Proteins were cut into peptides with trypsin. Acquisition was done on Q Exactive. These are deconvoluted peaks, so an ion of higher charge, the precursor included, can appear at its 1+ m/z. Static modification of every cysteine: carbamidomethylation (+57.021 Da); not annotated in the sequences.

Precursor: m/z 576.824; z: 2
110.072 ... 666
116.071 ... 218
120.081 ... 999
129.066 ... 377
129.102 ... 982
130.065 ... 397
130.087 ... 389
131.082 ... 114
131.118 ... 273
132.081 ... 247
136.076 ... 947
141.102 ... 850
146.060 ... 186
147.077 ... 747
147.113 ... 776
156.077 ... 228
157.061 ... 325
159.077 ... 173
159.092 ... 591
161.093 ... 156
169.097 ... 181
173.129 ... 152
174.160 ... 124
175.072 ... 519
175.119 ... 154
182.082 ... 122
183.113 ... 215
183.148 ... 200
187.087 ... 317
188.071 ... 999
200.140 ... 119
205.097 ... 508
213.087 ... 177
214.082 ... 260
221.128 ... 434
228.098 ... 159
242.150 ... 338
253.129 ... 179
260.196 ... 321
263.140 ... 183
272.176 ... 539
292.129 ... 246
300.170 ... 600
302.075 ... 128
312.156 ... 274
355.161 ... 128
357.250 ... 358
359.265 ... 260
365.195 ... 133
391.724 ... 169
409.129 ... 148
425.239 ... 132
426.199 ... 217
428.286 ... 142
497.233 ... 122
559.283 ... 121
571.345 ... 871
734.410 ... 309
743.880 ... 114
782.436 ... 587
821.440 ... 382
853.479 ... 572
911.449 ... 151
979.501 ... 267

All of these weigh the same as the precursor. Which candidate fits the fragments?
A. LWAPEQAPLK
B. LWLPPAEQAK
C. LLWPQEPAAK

A (LWAPEQAPLK). A count of matched b and y ions gives 8 for A, 3 for B and 1 for C.

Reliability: 0.99
Fragment matches: y1-H2O = 129.102, y1 = 147.113, b2 = 300.170, immonium W = 159.092, y7 = 782.436, y8 = 853.479, a2 = 272.176, y1-NH3 = 130.087, y3 = 357.250, y2 = 260.196, internal-APEQ = 426.199, y7^2+ = 391.724, y4 = 428.286, internal-PEQ = 355.161